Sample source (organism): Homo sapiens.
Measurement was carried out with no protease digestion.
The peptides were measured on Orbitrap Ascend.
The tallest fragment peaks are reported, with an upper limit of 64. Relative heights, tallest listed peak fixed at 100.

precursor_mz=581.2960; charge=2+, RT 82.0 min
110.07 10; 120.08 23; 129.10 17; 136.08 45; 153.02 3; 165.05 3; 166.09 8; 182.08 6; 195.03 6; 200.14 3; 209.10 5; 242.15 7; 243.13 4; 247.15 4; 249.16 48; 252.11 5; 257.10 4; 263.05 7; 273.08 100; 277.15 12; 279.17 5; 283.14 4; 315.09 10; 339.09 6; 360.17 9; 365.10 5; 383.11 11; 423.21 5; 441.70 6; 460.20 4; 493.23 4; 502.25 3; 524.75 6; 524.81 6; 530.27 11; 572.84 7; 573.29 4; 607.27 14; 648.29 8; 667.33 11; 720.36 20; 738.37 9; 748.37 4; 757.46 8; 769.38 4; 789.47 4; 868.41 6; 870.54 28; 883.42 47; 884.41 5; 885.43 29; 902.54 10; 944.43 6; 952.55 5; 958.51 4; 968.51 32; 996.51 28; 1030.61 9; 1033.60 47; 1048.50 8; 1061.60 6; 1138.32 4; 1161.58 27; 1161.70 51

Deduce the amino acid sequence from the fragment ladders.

The precursor is at m/z 581.2960, its charge is 2+, and its neutral mass is 1160.577 Da.

y ions: C-terminus first, starting mass water plus a proton (19.018):
y1 166.09: +147.07 = F
y2 279.17: +113.08 = L/I
y4 530.27: +251.10 = a gap that could be H + N
y5 667.33: +137.06 = H
y6 738.37: +71.04 = A
y7 885.43: +147.06 = F
y8 1048.50: +163.07 = Y
Subtracting the last y ion from MH+: 113.08 = L/I

Series: b; read from: N-terminus; start: a proton (1.007):
b2 277.15: +276.14 = a gap that could be L/I + Y
b(n) 769.38: +492.23 = a gap, not read here
b(n) 883.42: +114.04 = N
b(n) 996.51: +113.09 = L/I
Gap between the last b ion and the whole peptide (MH+, less water): 147.06 = F

b 769.38 plus y 530.27 differs from the neutral mass plus two protons by 137.06 = H

For the matched peptide, LYFAHHNLF, the calculated mass is 1160.577 Da. These steps cannot tell L from I.

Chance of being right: 99%
Fragment annotation:
110.07  imm. H
120.08  imm. F
136.08  imm. Y
166.09  y1+
249.16  a2+
277.15  b2+
279.17  y2+
460.20  internal AHHN
493.23  internal FAHH
502.25  internal HHNL
524.75  y8++
530.27  y4+
667.33  y5+
738.37  y6+
769.38  b6+
868.41  y7-NH3+
883.42  b7+
885.43  y7+
968.51  a8+
996.51  b8+
1048.50  y8+
1161.58  prec+
Looks chimeric with: KYIDRLIQL, charge 2, m/z 581.35; its peaks: y6+ 757.46, b6+ 789.47, y7+ 870.54, b7+ 902.54, b8+ 1030.61, y8+ 1033.60